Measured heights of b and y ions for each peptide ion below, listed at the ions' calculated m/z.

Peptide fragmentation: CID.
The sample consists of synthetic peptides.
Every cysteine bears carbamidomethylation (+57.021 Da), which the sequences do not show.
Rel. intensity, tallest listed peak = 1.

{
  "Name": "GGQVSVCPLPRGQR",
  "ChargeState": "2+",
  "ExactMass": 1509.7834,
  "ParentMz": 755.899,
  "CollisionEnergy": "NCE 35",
  "mz_array": [243.11, 303.18, 342.18, 360.20, 412.25, 429.21, 492.26, 516.30, 528.28, 541.80, 576.30, 585.31, 604.81, 613.35, 634.85, 688.31, 698.88, 726.44, 727.39, 785.36, 823.49, 898.45, 983.52, 995.50, 1082.59, 1151.60, 1169.62, 1208.62, 1268.69, 1336.68],
  "intensity_array": [0.364, 0.091, 0.187, 0.555, 0.530, 0.180, 0.407, 0.060, 0.135, 0.363, 0.210, 0.637, 0.069, 0.678, 0.706, 0.203, 0.260, 0.300, 0.255, 0.033, 0.846, 0.199, 0.649, 0.105, 0.135, 0.527, 0.317, 0.161, 0.065, 1.000],
  "assignment": ["b(3)", "y(2)", "b(4)", "y(3)", "y(7)(2+)", "b(5)", "y(8)(2+)", "y(4)", "b(6)", "y(9)(2+)", "b(11)(2+)", "y(10)(2+)", "b(12)(2+)", "y(5)", "y(11)(2+)", "b(7)", "y(12)(2+)", "y(6)", "y(13)(2+)", "b(8)", "y(7)", "b(9)", "y(8)", "b(10)", "y(9)", "b(11)", "y(10)", "b(12)", "y(11)", "b(13)"]
}

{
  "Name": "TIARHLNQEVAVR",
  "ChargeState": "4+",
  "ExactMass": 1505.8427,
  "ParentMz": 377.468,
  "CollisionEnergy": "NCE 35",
  "mz_array": [137.60, 173.12, 175.12, 193.78, 215.14, 222.65, 231.48, 269.49, 274.19, 286.18, 287.17, 290.17, 312.18, 345.22, 351.20, 355.19, 388.22, 403.74, 407.90, 408.22, 411.89, 431.58, 442.28, 444.29, 464.76, 467.76, 469.27, 532.29, 533.29, 573.34, 579.34, 581.82, 611.34, 617.34, 646.86, 692.42, 701.39, 815.44],
  "intensity_array": [0.002, 0.061, 0.056, 0.002, 0.030, 0.057, 0.008, 0.005, 0.134, 0.010, 0.011, 0.010, 0.028, 1.000, 0.015, 0.687, 0.547, 0.019, 0.007, 0.007, 0.134, 0.036, 0.011, 0.251, 0.007, 0.099, 0.024, 0.899, 0.916, 0.038, 0.018, 0.120, 0.001, 0.018, 0.001, 0.001, 0.001, 0.001],
  "assignment": ["y(2)(2+)", "y(3)(2+)", "y(1)", "b(5)(3+)", "b(2)", "y(4)(2+)", "b(6)(3+)", "b(7)(3+)", "y(2)", "b(3)", "y(5)(2+)", "b(5)(2+)", "b(8)(3+)", "y(3)", "y(6)(2+)", "b(9)(3+)", "b(10)(3+)", "b(7)(2+)", "y(10)(3+)", "y(7)(2+)", "b(11)(3+)", "y(11)(3+)", "b(4)", "y(4)", "y(8)(2+)", "b(8)(2+)", "y(12)(3+)", "b(9)(2+)", "y(9)(2+)", "y(5)", "b(5)", "b(10)(2+)", "y(10)(2+)", "b(11)(2+)", "y(11)(2+)", "b(6)", "y(6)", "y(7)"]
}

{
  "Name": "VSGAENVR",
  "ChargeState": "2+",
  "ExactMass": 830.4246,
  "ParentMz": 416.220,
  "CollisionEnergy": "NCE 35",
  "mz_array": [175.12, 187.11, 244.13, 259.14, 274.19, 315.17, 323.17, 366.69, 388.23, 444.21, 517.27, 558.25, 588.31, 645.33, 657.32, 732.36],
  "intensity_array": [0.136, 0.341, 0.052, 0.015, 0.038, 0.071, 0.085, 0.261, 0.156, 0.059, 0.229, 0.023, 0.068, 1.000, 0.034, 0.332],
  "assignment": ["y(1)", "b(2)", "b(3)", "y(4)(2+)", "y(2)", "b(4)", "y(6)(2+)", "y(7)(2+)", "y(3)", "b(5)", "y(4)", "b(6)", "y(5)", "y(6)", "b(7)", "y(7)"]
}

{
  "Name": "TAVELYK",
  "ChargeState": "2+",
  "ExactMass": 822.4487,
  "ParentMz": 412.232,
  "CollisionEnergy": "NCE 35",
  "mz_array": [147.11, 173.09, 272.16, 310.18, 326.19, 361.71, 401.20, 423.26, 514.29, 552.30, 651.37, 677.35, 722.41],
  "intensity_array": [0.008, 0.247, 0.034, 0.025, 0.027, 0.009, 0.011, 0.021, 0.013, 0.139, 1.000, 0.015, 0.049],
  "assignment": ["y(1)", "b(2)", "b(3)", "y(2)", "y(5)(2+)", "y(6)(2+)", "b(4)", "y(3)", "b(5)", "y(4)", "y(5)", "b(6)", "y(6)"]
}

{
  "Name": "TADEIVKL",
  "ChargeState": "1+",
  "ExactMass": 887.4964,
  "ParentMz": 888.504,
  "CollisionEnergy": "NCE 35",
  "mz_array": [260.20, 288.12, 359.27, 417.16, 472.35, 530.25, 601.39, 629.31, 716.42, 757.41, 787.46],
  "intensity_array": [0.098, 0.185, 0.273, 0.330, 0.141, 0.902, 0.682, 1.000, 0.169, 0.318, 0.028],
  "assignment": ["y(2)", "b(3)", "y(3)", "b(4)", "y(4)", "b(5)", "y(5)", "b(6)", "y(6)", "b(7)", "y(7)"]
}

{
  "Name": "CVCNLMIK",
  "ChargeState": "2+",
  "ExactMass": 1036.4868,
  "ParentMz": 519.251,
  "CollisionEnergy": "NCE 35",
  "mz_array": [147.11, 260.11, 260.20, 389.70, 391.24, 420.14, 439.24, 504.32, 534.18, 618.36, 647.26, 778.30, 778.40, 877.46, 891.39],
  "intensity_array": [0.017, 0.250, 0.250, 0.141, 0.162, 0.071, 0.098, 0.175, 0.010, 0.111, 0.088, 1.000, 1.000, 0.018, 0.154],
  "assignment": ["y(1)", "b(2)", "y(2)", "y(6)(2+)", "y(3)", "b(3)", "y(7)(2+)", "y(4)", "b(4)", "y(5)", "b(5)", "b(6)", "y(6)", "y(7)", "b(7)"]
}

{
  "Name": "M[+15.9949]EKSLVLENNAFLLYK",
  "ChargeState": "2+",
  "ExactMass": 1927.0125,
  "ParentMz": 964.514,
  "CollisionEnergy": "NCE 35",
  "mz_array": [277.09, 310.18, 405.18, 423.26, 491.77, 492.21, 536.34, 556.29, 605.30, 612.83, 623.31, 662.37, 683.41, 696.85, 704.36, 753.39, 754.45, 762.43, 809.93, 817.45, 826.47, 868.49, 891.00, 891.46, 946.49, 982.54, 1060.53, 1111.58, 1174.58, 1224.66, 1245.61, 1323.73, 1392.68, 1436.81, 1505.77, 1523.85, 1618.85, 1651.94, 1780.98, 1781.91],
  "intensity_array": [0.005, 0.102, 0.113, 0.129, 0.005, 0.054, 0.133, 0.008, 0.171, 0.030, 0.062, 0.020, 0.354, 0.036, 0.375, 0.203, 0.127, 0.038, 0.076, 0.301, 0.519, 0.156, 0.058, 0.145, 0.730, 0.338, 0.069, 0.490, 0.056, 1.000, 0.108, 0.531, 0.101, 0.224, 0.164, 0.332, 0.212, 0.023, 0.003, 0.045],
  "assignment": ["b(2)", "y(2)", "b(3)", "y(3)", "y(8)(2+)", "b(4)", "y(4)", "y(9)(2+)", "b(5)", "y(10)(2+)", "b(11)(2+)", "y(11)(2+)", "y(5)", "b(12)(2+)", "b(6)", "b(13)(2+)", "y(6)", "y(13)(2+)", "b(14)(2+)", "b(7)", "y(14)(2+)", "y(7)", "y(15)(2+)", "b(15)(2+)", "b(8)", "y(8)", "b(9)", "y(9)", "b(10)", "y(10)", "b(11)", "y(11)", "b(12)", "y(12)", "b(13)", "y(13)", "b(14)", "y(14)", "y(15)", "b(15)"]
}

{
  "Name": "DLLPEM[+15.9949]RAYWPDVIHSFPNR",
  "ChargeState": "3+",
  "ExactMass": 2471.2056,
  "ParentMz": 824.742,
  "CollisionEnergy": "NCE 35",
  "mz_array": [267.15, 289.16, 342.20, 379.19, 386.21, 436.22, 439.26, 485.27, 533.28, 553.27, 568.30, 591.31, 620.32, 646.31, 684.35, 694.84, 757.37, 801.40, 801.88, 858.43, 870.46, 871.43, 879.45, 926.96, 942.47, 952.96, 969.53, 970.47, 1017.49, 1044.01, 1066.01, 1084.55, 1092.53, 1105.53, 1122.55, 1181.61, 1291.61, 1367.69, 1388.67, 1503.69, 1602.76, 1715.85],
  "intensity_array": [0.035, 0.031, 0.127, 0.407, 0.073, 0.203, 0.101, 0.533, 0.513, 0.124, 0.206, 0.594, 0.688, 0.484, 0.294, 0.413, 0.904, 0.489, 0.489, 0.126, 0.263, 0.280, 0.149, 0.474, 0.248, 0.159, 0.373, 0.477, 0.148, 0.404, 1.000, 0.363, 0.152, 0.339, 0.460, 0.518, 0.327, 0.013, 0.079, 0.362, 0.037, 0.038],
  "assignment": ["y(4)(2+)", "y(2)", "b(3)", "y(6)(2+)", "y(3)", "b(7)(2+)", "b(4)", "y(8)(2+)", "y(4)", "b(9)(2+)", "b(5)", "y(10)(2+)", "y(5)", "b(10)(2+)", "y(11)(2+)", "b(11)(2+)", "y(6)", "y(13)(2+)", "b(13)(2+)", "b(14)(2+)", "y(7)", "b(7)", "y(14)(2+)", "b(15)(2+)", "b(8)", "y(15)(2+)", "y(8)", "b(16)(2+)", "y(16)(2+)", "b(17)(2+)", "y(17)(2+)", "y(9)", "b(18)(2+)", "b(9)", "y(18)(2+)", "y(10)", "b(10)", "y(11)", "b(11)", "b(12)", "b(13)", "b(14)"]
}

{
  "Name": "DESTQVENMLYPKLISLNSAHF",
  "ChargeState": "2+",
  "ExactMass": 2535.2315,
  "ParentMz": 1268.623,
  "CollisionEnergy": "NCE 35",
  "mz_array": [374.18, 433.16, 461.21, 561.22, 575.26, 660.28, 688.34, 695.38, 768.36, 775.37, 789.33, 817.44, 824.90, 874.46, 881.44, 888.46, 903.37, 924.96, 938.98, 981.50, 1001.54, 1034.41, 1038.52, 1052.55, 1117.55, 1129.64, 1146.59, 1147.49, 1211.11, 1226.69, 1310.56, 1389.75, 1407.61, 1502.84, 1535.70, 1633.88, 1648.79, 1747.92, 1761.87, 1848.90, 1876.96, 1961.99, 1976.03],
  "intensity_array": [0.007, 0.003, 0.012, 0.014, 0.059, 0.031, 0.039, 0.009, 0.004, 0.199, 0.021, 0.010, 0.007, 0.027, 0.003, 0.094, 0.031, 0.145, 0.020, 0.015, 0.102, 0.141, 0.004, 0.015, 0.007, 0.120, 0.129, 0.157, 0.097, 1.000, 0.143, 0.465, 0.003, 0.181, 0.003, 0.076, 0.050, 0.105, 0.103, 0.009, 0.086, 0.016, 0.024],
  "assignment": ["y(3)", "b(4)", "y(4)", "b(5)", "y(5)", "b(6)", "y(6)", "y(12)(2+)", "b(13)(2+)", "y(7)", "b(7)", "y(14)(2+)", "b(14)(2+)", "y(15)(2+)", "b(15)(2+)", "y(8)", "b(8)", "b(16)(2+)", "y(16)(2+)", "b(17)(2+)", "y(9)", "b(9)", "b(18)(2+)", "y(18)(2+)", "b(20)(2+)", "y(10)", "y(20)(2+)", "b(10)", "y(21)(2+)", "y(11)", "b(11)", "y(12)", "b(12)", "y(13)", "b(13)", "y(14)", "b(14)", "y(15)", "b(15)", "b(16)", "y(16)", "b(17)", "y(17)"]
}

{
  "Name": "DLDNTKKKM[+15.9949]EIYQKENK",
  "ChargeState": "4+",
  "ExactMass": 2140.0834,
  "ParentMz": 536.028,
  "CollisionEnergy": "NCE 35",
  "mz_array": [173.44, 216.12, 229.12, 259.65, 261.16, 270.48, 272.48, 308.17, 315.18, 323.68, 344.15, 344.17, 351.19, 364.19, 390.20, 400.20, 405.21, 407.20, 408.22, 461.75, 472.26, 485.59, 499.25, 518.29, 528.29, 541.94, 545.78, 559.24, 561.97, 584.64, 599.99, 610.30, 627.65, 638.33, 663.84, 665.67, 666.85, 676.03, 687.33, 727.89, 748.38, 809.42, 812.41, 815.43, 842.46, 876.45, 899.48, 922.50, 943.52, 1013.54, 1051.54, 1090.56, 1198.58, 1219.60, 1332.68, 1495.75],
  "intensity_array": [0.008, 0.009, 0.063, 0.014, 0.050, 0.011, 0.010, 0.008, 0.030, 0.011, 0.032, 0.032, 0.009, 0.006, 0.041, 0.024, 0.034, 0.015, 0.020, 0.092, 0.088, 0.083, 0.065, 0.244, 0.067, 0.041, 0.034, 0.072, 0.086, 0.063, 0.417, 0.122, 0.245, 1.000, 0.067, 0.306, 0.113, 0.059, 0.045, 0.017, 0.040, 0.041, 0.048, 0.023, 0.010, 0.021, 0.005, 0.007, 0.011, 0.001, 0.004, 0.001, 0.002, 0.001, 0.001, 0.001],
  "assignment": ["y(4)(3+)", "y(5)(3+)", "b(2)", "y(4)(2+)", "y(2)", "y(6)(3+)", "b(7)(3+)", "y(7)(3+)", "b(8)(3+)", "y(5)(2+)", "b(3)", "b(6)(2+)", "y(8)(3+)", "b(9)(3+)", "y(3)", "y(9)(3+)", "y(6)(2+)", "b(10)(3+)", "b(7)(2+)", "y(7)(2+)", "b(8)(2+)", "y(11)(3+)", "b(12)(3+)", "y(4)", "y(12)(3+)", "b(13)(3+)", "b(9)(2+)", "b(5)", "y(13)(3+)", "b(14)(3+)", "y(14)(3+)", "b(10)(2+)", "b(15)(3+)", "y(15)(3+)", "y(10)(2+)", "b(16)(3+)", "b(11)(2+)", "y(16)(3+)", "b(6)", "y(11)(2+)", "b(12)(2+)", "y(6)", "b(13)(2+)", "b(7)", "y(13)(2+)", "b(14)(2+)", "y(14)(2+)", "y(7)", "b(8)", "y(16)(2+)", "y(8)", "b(9)", "y(9)", "b(10)", "b(11)", "b(12)"]
}

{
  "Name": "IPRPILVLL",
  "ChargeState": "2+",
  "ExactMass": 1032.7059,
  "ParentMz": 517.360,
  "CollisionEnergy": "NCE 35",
  "mz_array": [211.14, 232.65, 245.19, 289.19, 344.25, 345.74, 367.25, 395.27, 412.29, 451.81, 457.34, 460.82, 464.30, 570.42, 577.38, 667.48, 690.47, 789.53, 823.58, 902.62, 920.63],
  "intensity_array": [0.007, 0.001, 0.275, 0.001, 0.027, 0.013, 0.022, 0.601, 0.001, 1.000, 0.009, 0.024, 0.007, 0.001, 0.043, 0.013, 0.172, 0.948, 0.004, 0.150, 0.007],
  "assignment": ["b(2)", "b(4)(2+)", "y(2)", "b(5)(2+)", "y(3)", "b(6)(2+)", "b(3)", "b(7)(2+)", "y(7)(2+)", "b(8)(2+)", "y(4)", "y(8)(2+)", "b(4)", "y(5)", "b(5)", "y(6)", "b(6)", "b(7)", "y(7)", "b(8)", "y(8)"]
}